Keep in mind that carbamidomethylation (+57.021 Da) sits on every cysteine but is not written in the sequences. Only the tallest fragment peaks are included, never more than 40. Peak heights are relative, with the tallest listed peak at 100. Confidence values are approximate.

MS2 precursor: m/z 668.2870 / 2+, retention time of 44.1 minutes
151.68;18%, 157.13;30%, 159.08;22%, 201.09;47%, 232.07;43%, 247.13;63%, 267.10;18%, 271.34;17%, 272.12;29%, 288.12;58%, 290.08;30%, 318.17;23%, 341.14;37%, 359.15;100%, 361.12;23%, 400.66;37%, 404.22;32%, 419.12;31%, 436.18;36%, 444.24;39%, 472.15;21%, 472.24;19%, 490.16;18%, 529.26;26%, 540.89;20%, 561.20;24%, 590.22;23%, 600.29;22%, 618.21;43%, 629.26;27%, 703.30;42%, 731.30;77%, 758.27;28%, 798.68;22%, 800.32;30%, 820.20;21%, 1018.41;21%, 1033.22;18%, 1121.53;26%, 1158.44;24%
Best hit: ACEEAGISAEAID
P(correct): 99%
Mods: only the fixed ones
Matched intensity: 52%
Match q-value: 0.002
Observed mass: 1334.559 Da
Fragment matches: 232.07 -> b2; 247.13 -> y2; 272.12 -> internal AEA; 288.12 -> internal SAE; 318.17 -> y3; 359.15 -> internal SAEA; 361.12 -> b3; 419.12 -> internal CEE; 472.15 -> b4-H2O; 490.16 -> b4; 561.20 -> b5; 590.22 -> a6; 618.21 -> b6; 703.30 -> a7; 731.30 -> b7; 800.32 -> b8-H2O; 1018.41 -> b10

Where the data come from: Peptides were produced with trypsin as the protease. Tandem mass spectra were obtained on Orbitrap Fusion Lumos by means of HCD fragmentation.